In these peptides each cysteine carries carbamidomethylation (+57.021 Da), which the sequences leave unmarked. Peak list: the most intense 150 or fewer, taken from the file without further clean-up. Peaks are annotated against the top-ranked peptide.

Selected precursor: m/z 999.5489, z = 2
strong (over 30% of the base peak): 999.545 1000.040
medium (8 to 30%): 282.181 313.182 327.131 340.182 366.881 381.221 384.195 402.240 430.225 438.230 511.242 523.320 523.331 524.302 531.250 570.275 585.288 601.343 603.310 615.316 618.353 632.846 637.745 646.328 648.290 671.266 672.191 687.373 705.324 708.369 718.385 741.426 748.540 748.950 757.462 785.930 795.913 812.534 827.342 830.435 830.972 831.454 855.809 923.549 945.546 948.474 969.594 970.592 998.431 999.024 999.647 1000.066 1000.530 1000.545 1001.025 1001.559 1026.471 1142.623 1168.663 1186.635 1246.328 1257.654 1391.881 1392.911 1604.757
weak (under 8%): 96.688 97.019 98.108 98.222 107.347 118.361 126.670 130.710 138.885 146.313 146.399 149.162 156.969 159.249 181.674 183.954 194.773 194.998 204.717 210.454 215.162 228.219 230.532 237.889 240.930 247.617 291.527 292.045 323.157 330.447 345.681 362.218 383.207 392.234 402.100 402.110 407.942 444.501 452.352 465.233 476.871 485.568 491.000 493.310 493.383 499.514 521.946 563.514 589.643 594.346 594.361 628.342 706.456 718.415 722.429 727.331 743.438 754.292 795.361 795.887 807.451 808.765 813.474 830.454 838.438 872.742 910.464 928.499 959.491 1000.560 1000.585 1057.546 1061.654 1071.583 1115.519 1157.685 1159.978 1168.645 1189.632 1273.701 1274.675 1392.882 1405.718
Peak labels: {"999.545": "parent++", "1000.040": "parent++ isotope", "282.181": "b3+", "1000.545": "parent++ 2nd isotope", "1186.635": "y11+", "523.320": "b5+", "381.221": "y3+", "646.328": "y6+", "1257.654": "y12+", "741.426": "b7+", "1071.583": "y10+", "1168.645": "b11+", "830.454": "y8+", "594.361": "b6+", "910.464": "b9-NH3+"}
Top candidate: [Delta:H(2)C(2)]-IAALQAFADQLIAAGHYAK
Probability correct: 35%

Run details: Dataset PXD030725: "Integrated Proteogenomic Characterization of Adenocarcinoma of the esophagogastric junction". Sample origin: Homo sapiens. Recorded for this sample: material: esophagogastric junction tissue. The protease here was trypsin. MS/MS acquired on autoflex.